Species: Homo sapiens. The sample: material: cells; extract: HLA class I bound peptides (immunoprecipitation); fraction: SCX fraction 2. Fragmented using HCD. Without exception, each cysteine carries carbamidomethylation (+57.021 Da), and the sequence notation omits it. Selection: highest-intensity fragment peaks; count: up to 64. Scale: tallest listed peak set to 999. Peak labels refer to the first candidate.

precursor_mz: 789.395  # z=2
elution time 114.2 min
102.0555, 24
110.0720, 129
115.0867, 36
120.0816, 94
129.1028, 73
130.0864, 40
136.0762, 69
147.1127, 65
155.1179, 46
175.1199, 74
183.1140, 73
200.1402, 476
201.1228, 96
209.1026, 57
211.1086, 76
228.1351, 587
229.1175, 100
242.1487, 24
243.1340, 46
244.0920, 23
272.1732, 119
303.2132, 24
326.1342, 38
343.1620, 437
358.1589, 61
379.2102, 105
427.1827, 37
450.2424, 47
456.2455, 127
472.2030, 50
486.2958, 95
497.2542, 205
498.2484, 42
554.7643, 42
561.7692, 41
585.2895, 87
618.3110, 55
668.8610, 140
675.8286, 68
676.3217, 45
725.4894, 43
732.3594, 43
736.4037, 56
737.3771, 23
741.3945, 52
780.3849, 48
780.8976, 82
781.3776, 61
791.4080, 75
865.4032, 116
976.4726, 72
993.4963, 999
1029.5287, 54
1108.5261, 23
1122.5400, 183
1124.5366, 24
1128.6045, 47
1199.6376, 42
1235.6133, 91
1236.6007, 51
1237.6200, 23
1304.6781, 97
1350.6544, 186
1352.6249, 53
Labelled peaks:
147.1127: y_1
303.2132: y_2
736.4037: y_6
993.4963: y_8
497.2542: y_8++
1122.5400: y_9
561.7692: y_9++
1235.6133: y_10
618.3110: y_10++
1350.6544: y_11
675.8286: y_11++
732.3594: y_12++
228.1351: b_2
343.1620: b_3
456.2455: b_4
585.2895: b_5
129.1028: y_1-H2O
130.0864: y_1-NH3
976.4726: y_8-NH3
211.1086: b_2-NH3
326.1342: b_3-NH3
200.1402: a_2
780.3849: p-H2O++
201.1228: internal LD-CO
229.1175: internal LD
243.1340: internal LE
358.1589: internal DLE
102.0555: imm. E
120.0816: imm. F
First choice: NLDLEPCTGFQRK
Probability correct: 99%
Close rivals: n/a
Modified residues: only the fixed ones; Chemical formula: C67H108N20O22S; Intensity explained: 68%; Cleavages seen: 8 of 12; Observed mass: 1576.775 Da; Order not shown by the fragments: P6-C7, T8-Q11